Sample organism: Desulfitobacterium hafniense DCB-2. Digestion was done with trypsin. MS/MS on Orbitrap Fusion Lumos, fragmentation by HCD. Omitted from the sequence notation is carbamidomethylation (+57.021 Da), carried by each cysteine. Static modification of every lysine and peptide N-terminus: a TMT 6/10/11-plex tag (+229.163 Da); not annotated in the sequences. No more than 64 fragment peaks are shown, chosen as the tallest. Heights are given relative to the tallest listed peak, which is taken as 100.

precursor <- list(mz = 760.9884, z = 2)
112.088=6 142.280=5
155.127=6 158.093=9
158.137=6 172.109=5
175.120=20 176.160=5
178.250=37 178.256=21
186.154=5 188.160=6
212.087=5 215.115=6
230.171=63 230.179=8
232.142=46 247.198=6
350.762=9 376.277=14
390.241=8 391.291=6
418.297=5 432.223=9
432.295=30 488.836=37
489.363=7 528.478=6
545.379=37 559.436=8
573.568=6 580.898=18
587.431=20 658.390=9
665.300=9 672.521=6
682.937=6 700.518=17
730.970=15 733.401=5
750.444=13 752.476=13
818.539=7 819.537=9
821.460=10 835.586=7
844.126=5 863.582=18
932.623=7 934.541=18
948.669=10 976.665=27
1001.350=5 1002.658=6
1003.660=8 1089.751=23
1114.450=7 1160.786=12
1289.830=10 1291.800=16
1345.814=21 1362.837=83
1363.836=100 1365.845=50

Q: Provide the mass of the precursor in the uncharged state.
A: The calculation (m/z − 1.00728) × 2 returns 1519.962 Da.

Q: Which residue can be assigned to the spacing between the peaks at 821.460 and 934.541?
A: The gap amounts to 113.081; the matching residue is leucine or isoleucine (L/I) at residue mass 113.084.

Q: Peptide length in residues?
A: Peptide length = 9 residues.

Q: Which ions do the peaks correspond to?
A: 230.171 tag ion, 232.142 y2, 488.836 b4++, 545.379 b5++, 976.665 b4, 1089.751 b5, 175.120 y1, 587.431 b1, 580.898 b6++, 934.541 y8, 863.582 b3, 700.518 b2, 752.476 p-NH3++, 1160.786 b6, 948.669 a4, 1289.830 b7, 821.460 y7, 432.223 y4, 658.390 y6, 158.093 y1-NH3, 559.436 a1, 390.241 int(IYL), 835.586 a3, 672.521 a2, 112.088 imm. R-NH3, 215.115 y2-NH3

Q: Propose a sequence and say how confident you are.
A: {"KIYLLAEGR": 0.99}

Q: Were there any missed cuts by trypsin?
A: Number missed: 1, directly after K1.

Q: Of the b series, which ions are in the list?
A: b1, b2, b3, b4, b5, b6 and b7.

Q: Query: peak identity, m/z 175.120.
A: The ion y1 accounts for m/z 175.120: the last residue (R), charge 1+.